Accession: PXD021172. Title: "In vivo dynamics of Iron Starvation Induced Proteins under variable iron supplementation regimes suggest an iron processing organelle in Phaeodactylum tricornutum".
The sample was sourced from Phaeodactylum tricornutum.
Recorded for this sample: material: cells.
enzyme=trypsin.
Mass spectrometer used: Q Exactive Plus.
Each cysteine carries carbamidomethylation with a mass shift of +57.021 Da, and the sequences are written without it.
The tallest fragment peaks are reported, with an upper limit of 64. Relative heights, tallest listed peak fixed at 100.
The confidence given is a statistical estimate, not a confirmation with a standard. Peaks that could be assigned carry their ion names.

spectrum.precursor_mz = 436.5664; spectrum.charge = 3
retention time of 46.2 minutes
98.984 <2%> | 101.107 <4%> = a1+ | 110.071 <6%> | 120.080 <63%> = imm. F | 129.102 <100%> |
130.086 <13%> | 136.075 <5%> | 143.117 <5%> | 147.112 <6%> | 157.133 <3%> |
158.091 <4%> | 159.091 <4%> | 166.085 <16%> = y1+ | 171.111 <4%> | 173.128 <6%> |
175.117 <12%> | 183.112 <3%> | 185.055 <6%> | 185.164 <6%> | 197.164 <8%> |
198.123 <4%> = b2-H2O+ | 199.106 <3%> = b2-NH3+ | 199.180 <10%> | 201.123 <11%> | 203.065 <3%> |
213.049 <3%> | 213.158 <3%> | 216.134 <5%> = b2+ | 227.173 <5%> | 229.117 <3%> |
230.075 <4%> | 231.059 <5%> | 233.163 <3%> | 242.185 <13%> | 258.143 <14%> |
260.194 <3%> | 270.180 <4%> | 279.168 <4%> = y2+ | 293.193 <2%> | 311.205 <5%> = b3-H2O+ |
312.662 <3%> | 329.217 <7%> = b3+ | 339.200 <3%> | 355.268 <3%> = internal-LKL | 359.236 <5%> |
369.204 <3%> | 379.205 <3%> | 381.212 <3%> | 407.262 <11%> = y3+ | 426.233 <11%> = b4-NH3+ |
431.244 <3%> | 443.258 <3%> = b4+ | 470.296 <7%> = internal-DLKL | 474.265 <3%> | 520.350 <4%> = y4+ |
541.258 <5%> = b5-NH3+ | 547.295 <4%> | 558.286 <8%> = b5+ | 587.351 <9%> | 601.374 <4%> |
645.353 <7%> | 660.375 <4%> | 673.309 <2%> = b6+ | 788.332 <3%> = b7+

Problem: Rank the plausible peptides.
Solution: KSLNDDDLKLF
Chance of being right: 99%

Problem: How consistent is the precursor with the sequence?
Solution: The theoretical m/z is 436.5662, which gives an error of +0.4 ppm.

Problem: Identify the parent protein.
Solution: Plant heme peroxidase family profile domain-containing protein (PHATRDRAFT_48286, B7G6L6), residues 418 to 428 (other genes whose proteins hold it: 1).

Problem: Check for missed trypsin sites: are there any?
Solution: The enzyme failed to cut after K1 and K9, giving a count of 2.

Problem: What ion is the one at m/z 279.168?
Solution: mz=279.168; ion=y2+; description=the last 2 residues (LF), charge 1+